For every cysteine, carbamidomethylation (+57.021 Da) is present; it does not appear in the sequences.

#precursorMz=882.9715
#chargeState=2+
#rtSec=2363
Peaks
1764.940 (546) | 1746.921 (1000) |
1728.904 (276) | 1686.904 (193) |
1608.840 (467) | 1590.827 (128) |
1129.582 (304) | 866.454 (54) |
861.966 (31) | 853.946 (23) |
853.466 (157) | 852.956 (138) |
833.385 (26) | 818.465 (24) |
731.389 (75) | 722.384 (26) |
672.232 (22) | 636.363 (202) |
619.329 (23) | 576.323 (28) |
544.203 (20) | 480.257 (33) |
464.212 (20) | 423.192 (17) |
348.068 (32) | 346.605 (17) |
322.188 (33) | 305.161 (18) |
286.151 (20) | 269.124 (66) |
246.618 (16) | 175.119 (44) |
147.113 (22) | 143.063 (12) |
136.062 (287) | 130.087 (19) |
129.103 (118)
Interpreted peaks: y1 +R 175.119, y2 +F 322.188, y5 +SAR 636.363, b2 +ER 286.151, b11 1129.582, b14++ +SAR 722.384, b15 +F 1590.827, y2-NH3 305.161, y5-NH3 619.329, y14-H2O++ 731.389, b2-NH3 269.124, prec 1764.940
Putative peptide: ERVIGSGTTLDSARFR (highly likely, 90%)
Formula: C74H125N25O25; Theoretical neutral mass: 1763.9278 Da; Intensity explained: 33%; Backbone bonds with an ion: 4 of 15; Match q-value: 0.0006

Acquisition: Proteomics-type runs of Bacillus samples. The protease used was trypsin.